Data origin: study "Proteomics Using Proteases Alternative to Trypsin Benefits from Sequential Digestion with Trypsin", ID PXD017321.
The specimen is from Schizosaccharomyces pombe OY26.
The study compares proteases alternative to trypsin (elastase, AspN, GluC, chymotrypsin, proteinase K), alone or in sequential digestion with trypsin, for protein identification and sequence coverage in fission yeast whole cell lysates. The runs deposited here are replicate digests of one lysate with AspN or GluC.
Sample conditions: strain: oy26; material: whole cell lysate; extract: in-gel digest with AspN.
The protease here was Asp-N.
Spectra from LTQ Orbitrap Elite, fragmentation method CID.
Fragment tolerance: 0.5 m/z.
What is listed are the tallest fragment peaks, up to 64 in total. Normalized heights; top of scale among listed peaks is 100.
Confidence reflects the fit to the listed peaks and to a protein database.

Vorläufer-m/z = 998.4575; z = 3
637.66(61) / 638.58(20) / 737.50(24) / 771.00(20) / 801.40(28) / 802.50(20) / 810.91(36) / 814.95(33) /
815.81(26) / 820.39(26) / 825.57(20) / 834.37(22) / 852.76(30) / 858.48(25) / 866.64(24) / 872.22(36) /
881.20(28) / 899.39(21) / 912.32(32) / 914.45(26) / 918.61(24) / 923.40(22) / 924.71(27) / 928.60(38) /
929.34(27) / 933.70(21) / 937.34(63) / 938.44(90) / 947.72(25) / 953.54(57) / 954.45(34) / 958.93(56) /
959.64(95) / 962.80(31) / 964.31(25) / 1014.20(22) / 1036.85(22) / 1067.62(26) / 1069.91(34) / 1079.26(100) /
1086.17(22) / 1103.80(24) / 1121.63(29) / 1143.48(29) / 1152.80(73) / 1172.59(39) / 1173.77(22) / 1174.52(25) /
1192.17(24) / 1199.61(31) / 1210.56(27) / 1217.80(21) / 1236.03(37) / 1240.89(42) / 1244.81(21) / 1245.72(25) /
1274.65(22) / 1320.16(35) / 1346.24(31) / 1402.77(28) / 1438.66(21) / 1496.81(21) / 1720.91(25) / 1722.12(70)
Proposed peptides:
1. DSPMHAGNQYATPEFILSTIENASNNAT (probable, 90%)
Molecular formula: C127H193N35O47S
Calculated mass: 2992.3509 Da
Bond coverage: 6 of 27
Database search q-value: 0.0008
Species: Schizosaccharomyces pombe
Measured neutral mass: 2992.351 Da
Residues the ladder does not order: D1-Q9, Y10-A11, P13-L17, S18-I20, E21-A23, S24-T28
Fragment matches: 637.66 [b12++] | 814.95 [b15-H2O++] | 820.39 [y8] | 937.34 [b17++] | 938.44 [b9] | 1121.63 [y11] | 1172.59 [b11] | 1173.77 [b11 13C] | 1244.81 [b23++] | 1720.91 [y16]